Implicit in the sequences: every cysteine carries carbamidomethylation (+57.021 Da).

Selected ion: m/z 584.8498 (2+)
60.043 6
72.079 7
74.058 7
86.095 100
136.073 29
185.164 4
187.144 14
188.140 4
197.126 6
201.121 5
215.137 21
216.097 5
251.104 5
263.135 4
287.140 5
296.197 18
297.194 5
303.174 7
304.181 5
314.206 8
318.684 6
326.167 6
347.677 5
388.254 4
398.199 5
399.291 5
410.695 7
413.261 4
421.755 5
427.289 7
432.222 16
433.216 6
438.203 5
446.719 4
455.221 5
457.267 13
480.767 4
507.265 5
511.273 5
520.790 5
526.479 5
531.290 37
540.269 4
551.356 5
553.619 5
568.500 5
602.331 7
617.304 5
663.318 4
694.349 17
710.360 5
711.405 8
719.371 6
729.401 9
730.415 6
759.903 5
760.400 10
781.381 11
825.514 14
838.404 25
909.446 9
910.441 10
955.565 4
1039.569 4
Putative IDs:
  LTEPLNIALGK (fairly confident, 90%)
PTMs: none | Formula: C53H93N13O16 | Precursor mass error: -1.1 ppm | Intensity explained: 28%
Annotated peaks:
60.043 6 ?
72.079 7 ?
74.058 7 ?
86.095 100 Imm-L/I
136.073 29 ?
185.164 4 ?
187.144 14 a2
188.140 4 ?
197.126 6 b2-H2O
201.121 5 ?
215.137 21 b2
216.097 5 ?
251.104 5 ?
263.135 4 ?
287.140 5 ?
296.197 18 ?
297.194 5 ?
303.174 7 ?
304.181 5 ?
314.206 8 ?
318.684 6 ?
326.167 6 b3-H2O
347.677 5 ?
388.254 4 y4
398.199 5 ?
399.291 5 ?
410.695 7 ?
413.261 4 y8 2+
421.755 5 ?
427.289 7 ?
432.222 16 ?
433.216 6 ?
438.203 5 ?
446.719 4 ?
455.221 5 ?
457.267 13 ?
480.767 4 ?
507.265 5 ?
511.273 5 ?
520.790 5 ?
526.479 5 ?
531.290 37 ?
540.269 4 ?
551.356 5 ?
553.619 5 ?
568.500 5 ?
602.331 7 ?
617.304 5 ?
663.318 4 ?
694.349 17 ?
710.360 5 ?
711.405 8 ?
719.371 6 ?
729.401 9 ?
730.415 6 ?
759.903 5 ?
760.400 10 ?
781.381 11 ?
825.514 14 y8
838.404 25 ?
909.446 9 ?
910.441 10 ?
955.565 4 ?
1039.569 4 ?
Probably mixed in: ITVLGTSGLAGSYVEQR (3+, m/z 584.32): 314.206 = b3, 427.289 = b4, 432.222 = y3, 531.290 = y4, 694.349 = y5, 781.381 = y6, 838.404 = y7, 909.446 = y8

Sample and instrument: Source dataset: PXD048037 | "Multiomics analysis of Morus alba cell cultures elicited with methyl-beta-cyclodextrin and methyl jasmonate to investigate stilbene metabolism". The sample was prepared from Morus alba. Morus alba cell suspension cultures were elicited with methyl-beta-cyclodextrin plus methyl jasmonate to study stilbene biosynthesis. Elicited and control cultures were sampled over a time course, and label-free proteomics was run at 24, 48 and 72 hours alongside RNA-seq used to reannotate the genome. Sample conditions: material: suspension culture cells; extract: total protein, phenol extraction, tryptic digest; time: 24 h. The peptides result from digestion with trypsin. MS2 spectra: CID, acquired on 6550 iFunnel Q-TOF LC/MS.